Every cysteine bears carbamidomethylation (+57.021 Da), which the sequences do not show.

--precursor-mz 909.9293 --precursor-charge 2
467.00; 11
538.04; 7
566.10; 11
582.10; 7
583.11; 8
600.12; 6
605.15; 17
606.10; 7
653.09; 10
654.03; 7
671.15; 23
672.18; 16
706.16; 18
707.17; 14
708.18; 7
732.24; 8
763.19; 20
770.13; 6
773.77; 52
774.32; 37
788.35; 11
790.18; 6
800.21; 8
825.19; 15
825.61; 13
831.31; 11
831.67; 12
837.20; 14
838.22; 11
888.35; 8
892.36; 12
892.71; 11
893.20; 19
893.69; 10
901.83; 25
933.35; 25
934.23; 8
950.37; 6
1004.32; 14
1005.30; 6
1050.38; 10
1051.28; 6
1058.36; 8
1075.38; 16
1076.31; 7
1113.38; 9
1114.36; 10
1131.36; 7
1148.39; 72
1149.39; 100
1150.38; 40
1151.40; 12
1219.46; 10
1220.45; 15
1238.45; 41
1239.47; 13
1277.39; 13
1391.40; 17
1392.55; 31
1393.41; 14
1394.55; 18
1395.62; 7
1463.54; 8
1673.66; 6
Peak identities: 605.15 = y6, 706.16 = y7, 837.20 = y8, 950.37 = y9, 1148.39 = y11, 1219.46 = y12, 1391.40 = y14, 732.24 = y15²⁺, 825.19 = y17²⁺, 600.12 = b7, 671.15 = b8, 1113.38 = b12, 933.35 = y9-NH3, 1131.36 = y11-NH3, 582.10 = b7-H2O, 583.11 = b7-NH3, 653.09 = b8-H2O, 606.10 = y6 M+1, 934.23 = y9-NH3 M+1
Rank 1: AVADADGAPTLMTGTGQDK
Confidence: 99%
Alternative assignments: nothing close
Chemical formula: C74H123N21O30S
Calculated monoisotopic mass: 1817.8465 Da
Precursor error: -1.4 ppm
Explained intensity: 28%
Cleavages seen: 9 of 18
Source protein: ATP synthase gamma chain (atpG, A0A7Y2W783)
Position in protein: 59-77
Neutral mass: 1817.844 Da

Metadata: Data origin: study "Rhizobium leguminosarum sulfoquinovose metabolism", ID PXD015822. Source organism: Rhizobium cf. leguminosarum. Proteins were digested with trypsin. Mass spectrometer LTQ Orbitrap Elite, fragmentation CID. Low-resolution MS/MS; allow 0.5 m/z on fragment masses.